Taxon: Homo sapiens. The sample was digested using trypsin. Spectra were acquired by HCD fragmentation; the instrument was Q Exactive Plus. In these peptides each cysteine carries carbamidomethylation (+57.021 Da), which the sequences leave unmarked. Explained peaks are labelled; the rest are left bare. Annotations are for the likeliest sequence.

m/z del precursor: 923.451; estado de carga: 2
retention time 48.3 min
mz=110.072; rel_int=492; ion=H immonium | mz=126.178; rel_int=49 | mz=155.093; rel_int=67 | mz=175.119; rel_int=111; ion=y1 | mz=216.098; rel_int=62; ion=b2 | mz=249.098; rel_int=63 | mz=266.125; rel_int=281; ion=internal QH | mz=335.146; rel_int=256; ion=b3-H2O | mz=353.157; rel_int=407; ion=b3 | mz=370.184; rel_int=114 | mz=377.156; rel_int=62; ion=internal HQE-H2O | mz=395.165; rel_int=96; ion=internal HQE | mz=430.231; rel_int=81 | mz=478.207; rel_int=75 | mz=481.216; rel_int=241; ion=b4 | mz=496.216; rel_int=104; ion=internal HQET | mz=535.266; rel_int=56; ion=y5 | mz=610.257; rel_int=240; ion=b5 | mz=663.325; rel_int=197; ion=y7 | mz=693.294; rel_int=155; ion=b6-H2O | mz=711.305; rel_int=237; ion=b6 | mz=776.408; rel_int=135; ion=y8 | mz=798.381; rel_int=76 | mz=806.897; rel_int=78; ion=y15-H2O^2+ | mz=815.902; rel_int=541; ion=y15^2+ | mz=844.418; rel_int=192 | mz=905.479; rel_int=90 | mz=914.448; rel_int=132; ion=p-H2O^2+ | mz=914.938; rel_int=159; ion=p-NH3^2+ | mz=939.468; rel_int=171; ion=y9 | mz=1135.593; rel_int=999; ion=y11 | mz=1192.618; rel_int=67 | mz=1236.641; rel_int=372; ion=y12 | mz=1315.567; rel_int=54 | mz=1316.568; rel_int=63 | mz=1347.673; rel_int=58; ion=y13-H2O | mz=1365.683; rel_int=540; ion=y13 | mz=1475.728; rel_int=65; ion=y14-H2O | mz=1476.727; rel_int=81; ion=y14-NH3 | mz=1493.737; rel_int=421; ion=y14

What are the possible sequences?
SQHQETPVYLGATAGMR (prob. 0.99)